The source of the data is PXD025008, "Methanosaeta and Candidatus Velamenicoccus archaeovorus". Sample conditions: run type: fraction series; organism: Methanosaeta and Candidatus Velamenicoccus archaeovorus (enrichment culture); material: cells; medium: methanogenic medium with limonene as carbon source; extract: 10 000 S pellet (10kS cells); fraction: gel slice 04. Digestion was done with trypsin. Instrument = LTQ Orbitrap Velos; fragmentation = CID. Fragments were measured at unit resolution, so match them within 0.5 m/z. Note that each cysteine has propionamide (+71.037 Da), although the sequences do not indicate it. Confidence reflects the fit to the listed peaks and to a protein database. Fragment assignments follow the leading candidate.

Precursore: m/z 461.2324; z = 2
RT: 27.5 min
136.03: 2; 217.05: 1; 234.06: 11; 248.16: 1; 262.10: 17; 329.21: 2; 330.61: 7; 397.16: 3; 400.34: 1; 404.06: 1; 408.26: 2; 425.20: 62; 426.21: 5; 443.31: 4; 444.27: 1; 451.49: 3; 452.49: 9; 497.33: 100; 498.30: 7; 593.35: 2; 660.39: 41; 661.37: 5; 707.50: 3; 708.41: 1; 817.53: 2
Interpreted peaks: 329.21 -> y3+ | 497.33 -> y5+ | 660.39 -> y6+ | 330.61 -> y6++ | 262.10 -> b2+ | 425.20 -> b3+ | 593.35 -> b5+ | 408.26 -> b3-NH3+ | 234.06 -> a2+ | 397.16 -> a3+ | 452.49 -> precursor-H2O++ | 136.03 -> Imm-Y | 426.21 -> b3+ isotope | 498.30 -> y5+ isotope | 661.37 -> y6+ isotope
Best match: NFYPAPGR
How sure: secure, 99%
Modified residues: none; Elemental formula: C43H60N12O11; Bond coverage: 3 of 7